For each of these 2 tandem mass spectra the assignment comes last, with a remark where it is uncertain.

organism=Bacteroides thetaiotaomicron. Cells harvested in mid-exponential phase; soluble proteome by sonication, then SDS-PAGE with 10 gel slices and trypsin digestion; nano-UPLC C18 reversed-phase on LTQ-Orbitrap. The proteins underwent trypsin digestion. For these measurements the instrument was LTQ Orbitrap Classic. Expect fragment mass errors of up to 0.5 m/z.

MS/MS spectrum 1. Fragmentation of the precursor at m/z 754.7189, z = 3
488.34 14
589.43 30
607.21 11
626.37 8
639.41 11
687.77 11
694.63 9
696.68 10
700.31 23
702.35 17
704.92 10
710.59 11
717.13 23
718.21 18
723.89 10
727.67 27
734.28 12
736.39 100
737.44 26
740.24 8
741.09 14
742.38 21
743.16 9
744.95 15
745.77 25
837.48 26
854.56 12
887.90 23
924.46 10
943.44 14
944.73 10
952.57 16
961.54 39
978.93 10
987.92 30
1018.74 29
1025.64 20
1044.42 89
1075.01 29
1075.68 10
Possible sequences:
* LVGAPPGYVGYDEGGQLTEAIR (confidence 90%)
Peak annotations:
488.34 14 y4
589.43 30 y5
607.21 11 ?
626.37 8 ?
639.41 11 ?
687.77 11 ?
694.63 9 ?
696.68 10 ?
700.31 23 ?
702.35 17 y6
704.92 10 y13++
710.59 11 ?
717.13 23 b15++
718.21 18 ?
723.89 10 ?
727.67 27 ?
734.28 12 ?
736.39 100 ?
737.44 26 ?
740.24 8 ?
741.09 14 ?
742.38 21 ?
743.16 9 ?
744.95 15 ?
745.77 25 ?
837.48 26 b17++
854.56 12 b9
887.90 23 ?
924.46 10 ?
943.44 14 ?
944.73 10 y9
952.57 16 b19++ or y18-H2O++
961.54 39 y18++
978.93 10 ?
987.92 30 b20++
1018.74 29 ?
1025.64 20 y20++
1044.42 89 b21++
1075.01 29 y21++
1075.68 10 ?

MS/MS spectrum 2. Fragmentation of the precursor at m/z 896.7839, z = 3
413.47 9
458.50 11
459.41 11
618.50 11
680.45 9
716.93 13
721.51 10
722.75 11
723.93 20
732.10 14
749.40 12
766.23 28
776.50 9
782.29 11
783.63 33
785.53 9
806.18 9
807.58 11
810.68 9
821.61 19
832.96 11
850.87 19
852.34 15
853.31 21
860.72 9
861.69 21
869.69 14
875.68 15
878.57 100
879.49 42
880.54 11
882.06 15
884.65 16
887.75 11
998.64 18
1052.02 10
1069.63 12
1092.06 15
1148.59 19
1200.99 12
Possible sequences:
* ASMPGMMDTILNLGLNDEVVEGIIR (confidence 60%)
* other (confidence 40%)
Peak annotations:
413.47 9 ?
458.50 11 y4
459.41 11 ?
618.50 11 ?
680.45 9 ?
716.93 13 b14++
721.51 10 ?
722.75 11 ?
723.93 20 ?
732.10 14 ?
749.40 12 ?
766.23 28 ?
776.50 9 ?
782.29 11 ?
783.63 33 ?
785.53 9 y7
806.18 9 ?
807.58 11 ?
810.68 9 ?
821.61 19 b8 or b16-H2O++
832.96 11 ?
850.87 19 ?
852.34 15 ?
853.31 21 ?
860.72 9 ?
861.69 21 ?
869.69 14 ?
875.68 15 ?
878.57 100 ?
879.49 42 ?
880.54 11 ?
882.06 15 ?
884.65 16 ?
887.75 11 ?
998.64 18 ?
1052.02 10 ?
1069.63 12 ?
1092.06 15 ?
1148.59 19 b11
1200.99 12 ?